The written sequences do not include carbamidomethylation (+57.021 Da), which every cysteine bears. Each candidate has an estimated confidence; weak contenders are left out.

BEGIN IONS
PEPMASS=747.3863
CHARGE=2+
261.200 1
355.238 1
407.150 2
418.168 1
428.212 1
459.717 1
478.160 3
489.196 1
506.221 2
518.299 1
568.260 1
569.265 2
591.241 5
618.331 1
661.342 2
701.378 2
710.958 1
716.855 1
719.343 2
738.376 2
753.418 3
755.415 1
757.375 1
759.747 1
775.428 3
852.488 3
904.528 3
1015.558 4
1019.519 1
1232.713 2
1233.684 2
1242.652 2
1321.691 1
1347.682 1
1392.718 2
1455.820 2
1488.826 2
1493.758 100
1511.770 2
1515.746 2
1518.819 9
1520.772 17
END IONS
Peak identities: no ion series assigned
Plausible peptides: none found

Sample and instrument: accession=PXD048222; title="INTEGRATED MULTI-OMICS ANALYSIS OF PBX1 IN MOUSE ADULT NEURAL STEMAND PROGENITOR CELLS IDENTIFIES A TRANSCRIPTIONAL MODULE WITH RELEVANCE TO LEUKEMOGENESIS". The sample under study is from Mus musculus. Proteolysis: trypsin. The spectra were recorded on timsTOF Pro 2. These are deconvoluted peaks, so an ion of higher charge, the precursor included, can appear at its 1+ m/z.